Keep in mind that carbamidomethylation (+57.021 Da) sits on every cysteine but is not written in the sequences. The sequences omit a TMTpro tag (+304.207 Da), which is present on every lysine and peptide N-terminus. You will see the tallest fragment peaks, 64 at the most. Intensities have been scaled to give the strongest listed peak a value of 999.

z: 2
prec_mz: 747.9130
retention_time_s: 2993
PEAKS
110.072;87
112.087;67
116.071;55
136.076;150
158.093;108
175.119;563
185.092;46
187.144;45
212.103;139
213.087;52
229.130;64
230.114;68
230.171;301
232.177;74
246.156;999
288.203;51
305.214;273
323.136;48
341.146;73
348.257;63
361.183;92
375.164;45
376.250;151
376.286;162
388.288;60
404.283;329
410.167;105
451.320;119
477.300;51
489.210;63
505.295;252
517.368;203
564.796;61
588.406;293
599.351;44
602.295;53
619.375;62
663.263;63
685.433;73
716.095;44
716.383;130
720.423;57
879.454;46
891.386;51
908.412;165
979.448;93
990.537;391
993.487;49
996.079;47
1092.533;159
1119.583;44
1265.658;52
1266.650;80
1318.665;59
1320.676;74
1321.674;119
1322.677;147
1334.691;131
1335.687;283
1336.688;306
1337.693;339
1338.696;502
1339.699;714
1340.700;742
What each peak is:
175.12 y1
288.20 y2
990.54 y8
1119.58 y9
376.25 b1
505.30 b2
716.38 b4
879.45 b5
993.49 b6
158.09 y1-NH3
599.35 y5-NH3
348.26 a1
477.30 a2
323.14 int. EPN-H2O
341.15 int. EPN
375.16 int. PNY
489.21 int. PNYN
602.30 int. PNYNL
112.09 imm(R-NH3)
136.08 imm(Y)
305.21 whole tag
Best candidate: AEPNYNLTIR
Certainty: secure
Chemical formula: C60[13C]7H108N16[15N]2O20
Error: -3.2 ppm
Backbone bonds with an ion: 7 of 9
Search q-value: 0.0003
Neutral mass: 1493.811 Da
Residues the ladder does not order: P3-N4, L7-T8

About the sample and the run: Species sampled: Arabidopsis thaliana. Sample conditions: material: seedlings; medium: MS solid medium. Protease used: trypsin. The fragmentation method was HCD, and the measurements were made on Q Exactive HF.